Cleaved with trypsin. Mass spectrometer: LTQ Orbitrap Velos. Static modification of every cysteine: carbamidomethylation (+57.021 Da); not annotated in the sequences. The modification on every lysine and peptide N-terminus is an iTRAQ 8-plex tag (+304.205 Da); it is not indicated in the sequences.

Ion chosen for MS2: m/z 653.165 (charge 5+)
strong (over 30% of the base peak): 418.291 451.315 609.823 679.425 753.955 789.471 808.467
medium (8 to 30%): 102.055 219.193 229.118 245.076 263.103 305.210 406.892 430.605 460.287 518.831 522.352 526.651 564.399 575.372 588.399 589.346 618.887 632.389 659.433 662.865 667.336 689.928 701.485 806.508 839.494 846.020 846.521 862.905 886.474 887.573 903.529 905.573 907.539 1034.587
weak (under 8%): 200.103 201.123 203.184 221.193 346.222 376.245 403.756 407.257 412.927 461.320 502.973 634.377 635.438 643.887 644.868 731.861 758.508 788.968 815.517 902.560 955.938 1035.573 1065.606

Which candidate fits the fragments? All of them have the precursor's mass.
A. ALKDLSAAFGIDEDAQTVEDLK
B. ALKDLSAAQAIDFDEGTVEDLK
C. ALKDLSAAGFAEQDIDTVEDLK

B.

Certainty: 0.99
Fragment annotation: {"y(1)": 451.32, "y(2)": 564.40, "y(3)": 679.43, "y(4)": 808.47, "y(5)": 907.54, "y(7)": 1065.61, "b(1)": 376.25, "b(3)++": 461.32, "b(4)++": 518.83, "b(5)++": 575.37, "b(6)++": 618.89, "b(8)++": 689.93, "b(9)++": 753.96, "b(10)++": 789.47, "b(11)++": 846.02, "b(12)++": 903.53, "b(14)++": 1034.59, "internal AQ": 200.10, "internal LS": 201.12, "internal DL": 229.12, "internal DE": 245.08, "internal DF": 263.10, "Imm-E": 102.06, "cleaved tag": 305.21, "b(11)++ iso1": 846.52}